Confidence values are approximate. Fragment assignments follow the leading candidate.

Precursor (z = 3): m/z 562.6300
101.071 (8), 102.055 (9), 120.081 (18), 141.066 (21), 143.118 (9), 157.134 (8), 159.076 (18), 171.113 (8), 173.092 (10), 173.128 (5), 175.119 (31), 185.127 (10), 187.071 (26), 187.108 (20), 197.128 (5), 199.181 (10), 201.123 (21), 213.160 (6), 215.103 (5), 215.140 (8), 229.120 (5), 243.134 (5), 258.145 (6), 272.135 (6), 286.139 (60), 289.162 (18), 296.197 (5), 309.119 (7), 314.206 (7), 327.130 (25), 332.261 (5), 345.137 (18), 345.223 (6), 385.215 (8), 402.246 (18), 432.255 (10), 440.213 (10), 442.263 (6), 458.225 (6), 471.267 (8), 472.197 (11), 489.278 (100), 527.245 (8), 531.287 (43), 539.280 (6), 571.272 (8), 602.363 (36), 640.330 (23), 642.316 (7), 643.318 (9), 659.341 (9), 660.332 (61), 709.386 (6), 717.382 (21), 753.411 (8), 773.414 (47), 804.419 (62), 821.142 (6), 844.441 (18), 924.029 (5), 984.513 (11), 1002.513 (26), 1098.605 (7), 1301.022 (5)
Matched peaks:
| m/z | ion |
|---|---|
| 102.055 | Imm-E |
| 143.118 | internal-VA-CO |
| 157.134 | internal-AL-CO |
| 159.076 | a2 |
| 171.113 | internal-VA |
| 173.092 | internal-TA |
| 175.119 | y1 |
| 185.127 | internal-AL |
| 187.071 | b2 |
| 187.108 | internal-DV-CO |
| 213.160 | internal-VL |
| 215.103 | internal-DV |
| 215.140 | internal-LE-CO |
| 243.134 | internal-LE |
| 258.145 | a3 |
| 272.135 | y2-NH3 |
| 286.139 | b3 |
| 289.162 | y2 |
| 385.215 | y3-NH3 |
| 402.246 | y3 |
| 531.287 | y4 |
| 571.272 | b6 |
| 642.316 | y5-H2O |
| 660.332 | y5 |
| 773.414 | y6 |
| 984.513 | y9-H2O |
| 1002.513 | y9 |
Proposed sequence: ADVADVLGTALEELNR
Assignment confidence: 99%
Bonds covered: 10 of 15
Species: Homo sapiens
Observed mass: 1684.868 Da
Probable second peptide in the scan: ESQILSLLSDIGSGIR, 3+, precursor 563.31. Ions: b3 345.137, y3 345.223, y4 432.255, b4 458.225, y5 489.278, y6 602.363, y8 804.419

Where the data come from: Source organism: Homo sapiens. The sample: material: formalin-fixed paraffin-embedded tumor tissue; clinical group: diffuse large B-cell lymphoma; mixed: patient tumor and super-SILAC cell line standard; extract: tryptic peptides, strong anion exchange fractionation. The proteins underwent trypsin digestion. The fragmentation method was HCD.